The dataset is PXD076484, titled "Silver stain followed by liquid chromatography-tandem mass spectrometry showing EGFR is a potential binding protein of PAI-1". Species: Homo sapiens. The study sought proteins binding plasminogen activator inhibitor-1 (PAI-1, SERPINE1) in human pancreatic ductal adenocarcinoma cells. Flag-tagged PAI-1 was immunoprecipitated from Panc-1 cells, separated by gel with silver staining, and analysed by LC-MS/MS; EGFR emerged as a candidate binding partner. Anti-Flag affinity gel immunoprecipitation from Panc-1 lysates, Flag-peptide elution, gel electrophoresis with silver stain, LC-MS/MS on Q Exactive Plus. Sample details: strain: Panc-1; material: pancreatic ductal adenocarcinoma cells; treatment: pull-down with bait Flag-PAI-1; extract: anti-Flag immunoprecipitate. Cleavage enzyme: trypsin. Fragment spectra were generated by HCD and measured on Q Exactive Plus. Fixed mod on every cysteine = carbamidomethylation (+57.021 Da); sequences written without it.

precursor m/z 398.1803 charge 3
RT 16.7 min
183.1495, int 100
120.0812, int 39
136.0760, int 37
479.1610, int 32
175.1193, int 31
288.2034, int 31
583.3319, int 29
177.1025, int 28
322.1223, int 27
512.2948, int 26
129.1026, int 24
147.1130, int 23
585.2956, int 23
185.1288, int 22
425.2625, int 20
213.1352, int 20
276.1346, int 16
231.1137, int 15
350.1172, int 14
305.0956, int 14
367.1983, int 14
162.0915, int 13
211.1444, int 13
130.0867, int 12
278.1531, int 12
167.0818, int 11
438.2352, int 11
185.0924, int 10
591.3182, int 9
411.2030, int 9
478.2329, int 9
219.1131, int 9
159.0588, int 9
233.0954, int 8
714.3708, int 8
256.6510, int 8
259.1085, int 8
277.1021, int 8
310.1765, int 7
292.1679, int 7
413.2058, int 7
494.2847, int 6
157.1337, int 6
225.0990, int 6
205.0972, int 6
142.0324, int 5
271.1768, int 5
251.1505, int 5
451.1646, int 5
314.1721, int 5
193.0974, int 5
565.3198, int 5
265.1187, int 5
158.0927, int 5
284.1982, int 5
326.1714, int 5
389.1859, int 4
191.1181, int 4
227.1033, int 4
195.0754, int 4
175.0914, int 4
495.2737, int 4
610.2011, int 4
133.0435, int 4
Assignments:
175.1193 → y1 +R
288.2034 → y2 +L
425.2625 → y3 +H
213.1352 → y3++
512.2948 → y4 +S
256.6510 → y4++
583.3319 → y5 +A
292.1679 → y5++
714.3708 → y6 +M
350.1172 → b2 +[Delta:H(2)C(2)]-CY
479.1610 → b3 +E
610.2011 → b4 +M
158.0927 → y1-NH3
271.1768 → y2-NH3
494.2847 → y4-H2O
565.3198 → y5-H2O
413.2058 → y7-H2O++
159.0588 → a1
322.1223 → a2
451.1646 → a3
133.0435 → immonium C(cam)
136.0760 → immonium Y
Top hit: [Delta:H(2)C(2)]-CYEMASHLR
Probability: 90%
Modified residues: an acetaldehyde adduct on the N-terminus; Theoretical neutral mass: 1191.5165 Da; Cleavages seen: 7 of 8; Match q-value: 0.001; Taxon: Homo sapiens; Neutral mass: 1191.519 Da